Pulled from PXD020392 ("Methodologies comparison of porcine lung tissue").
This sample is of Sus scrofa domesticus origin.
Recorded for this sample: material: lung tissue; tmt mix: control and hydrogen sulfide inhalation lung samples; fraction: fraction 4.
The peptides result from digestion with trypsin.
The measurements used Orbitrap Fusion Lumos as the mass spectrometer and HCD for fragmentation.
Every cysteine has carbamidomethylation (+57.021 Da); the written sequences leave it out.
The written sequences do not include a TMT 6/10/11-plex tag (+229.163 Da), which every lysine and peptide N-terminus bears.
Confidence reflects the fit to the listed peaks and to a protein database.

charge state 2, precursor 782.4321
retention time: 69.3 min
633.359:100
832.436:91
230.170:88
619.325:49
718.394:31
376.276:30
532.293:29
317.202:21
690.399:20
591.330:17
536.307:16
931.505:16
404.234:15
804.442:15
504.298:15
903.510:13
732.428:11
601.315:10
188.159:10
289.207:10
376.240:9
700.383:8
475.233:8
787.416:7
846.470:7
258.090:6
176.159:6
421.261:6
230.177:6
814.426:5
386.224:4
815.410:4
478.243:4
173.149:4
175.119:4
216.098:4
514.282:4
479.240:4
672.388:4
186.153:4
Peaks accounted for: 376.276 = y1 +K; 536.307 = y2 +C; 633.359 = y3 +P; 732.428 = y4 +V; 846.470 = y5 +N; 317.202 = b1 +S; 404.234 = b2 +S; 532.293 = b3 +Q; 619.325 = b4 +S; 718.394 = b5 +V; 832.436 = b6 +N; 931.505 = b7 +V; 386.224 = b2-H2O; 514.282 = b3-H2O; 601.315 = b4-H2O; 700.383 = b5-H2O; 814.426 = b6-H2O; 815.410 = b6-NH3; 289.207 = a1; 376.240 = a2; 504.298 = a3; 591.330 = a4; 690.399 = a5; 804.442 = a6; 903.510 = a7; 216.098 = internal SQ; 258.090 = internal PC; 230.170 = cleaved tag
ID: SSQSVNVPCK
How sure: very high
Modified residues: only the fixed ones | Theoretical neutral mass: 1562.8492 Da | Precursor error: +0.3 ppm | Matched intensity: 91% | Bonds covered: 9 of 9 | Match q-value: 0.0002